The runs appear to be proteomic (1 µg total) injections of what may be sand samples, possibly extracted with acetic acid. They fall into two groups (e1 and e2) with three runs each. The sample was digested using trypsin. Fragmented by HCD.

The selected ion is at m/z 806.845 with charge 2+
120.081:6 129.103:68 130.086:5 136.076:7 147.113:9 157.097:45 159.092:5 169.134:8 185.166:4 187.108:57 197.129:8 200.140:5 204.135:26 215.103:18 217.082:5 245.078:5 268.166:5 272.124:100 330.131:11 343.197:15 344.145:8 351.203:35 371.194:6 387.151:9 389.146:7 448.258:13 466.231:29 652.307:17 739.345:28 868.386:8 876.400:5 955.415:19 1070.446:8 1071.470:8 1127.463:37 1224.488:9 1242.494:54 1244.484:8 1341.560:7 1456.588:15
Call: GVDVDGDSESWDFGK
Reliability: 0.99
Calculated monoisotopic mass: 1611.6689 Da | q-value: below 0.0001 | Neutral mass: 1611.675 Da
Peak assignments:
120.081 6 imm(F)
129.103 68 a2+
130.086 5 y1-NH3+
136.076 7 ?
147.113 9 y1+
157.097 45 b2+
159.092 5 imm(W)
169.134 8 ?
185.166 4 ?
187.108 57 y2-NH3+
197.129 8 ?
200.140 5 ?
204.135 26 y2+
215.103 18 internal-VD
217.082 5 internal-SE
245.078 5 ?
268.166 5 ?
272.124 100 b3+
330.131 11 internal-DVD
343.197 15 a4+
344.145 8 ?
351.203 35 y3+
371.194 6 b4+
387.151 9 internal-DVDG
389.146 7 internal-SWD
448.258 13 ?
466.231 29 y4+
652.307 17 y5+
739.345 28 y6+
868.386 8 y7+
876.400 5 ?
955.415 19 y8+
1070.446 8 y9+
1071.470 8 ?
1127.463 37 y10+
1224.488 9 y11-H2O+
1242.494 54 y11+
1244.484 8 ?
1341.560 7 y12+
1456.588 15 y13+